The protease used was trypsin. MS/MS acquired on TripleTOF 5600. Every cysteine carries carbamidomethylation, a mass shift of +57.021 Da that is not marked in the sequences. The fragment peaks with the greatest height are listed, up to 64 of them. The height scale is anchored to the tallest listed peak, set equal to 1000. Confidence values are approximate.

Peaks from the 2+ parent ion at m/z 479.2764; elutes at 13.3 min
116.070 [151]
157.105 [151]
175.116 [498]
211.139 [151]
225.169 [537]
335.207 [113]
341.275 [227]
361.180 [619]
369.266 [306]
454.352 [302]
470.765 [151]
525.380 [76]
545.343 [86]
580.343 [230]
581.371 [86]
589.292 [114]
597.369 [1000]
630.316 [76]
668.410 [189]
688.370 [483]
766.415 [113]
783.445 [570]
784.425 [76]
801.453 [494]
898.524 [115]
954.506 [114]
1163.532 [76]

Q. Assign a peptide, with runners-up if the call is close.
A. RIVIDADR
P(correct): 99%

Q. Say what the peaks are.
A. 175.12: y1, 361.18: y3, 369.27: b3, 470.77: p-NH3^2, 580.34: b5-NH3, 589.29: y5, 597.37: b5, 668.41: b6, 688.37: y6, 766.42: b7-NH3, 783.45: b7, 784.43: y7-NH3, 801.45: y7

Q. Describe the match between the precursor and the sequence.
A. Calculated m/z: 479.2774; error: -2.2 ppm.

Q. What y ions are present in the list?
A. y1, y3, y5, y6 and y7.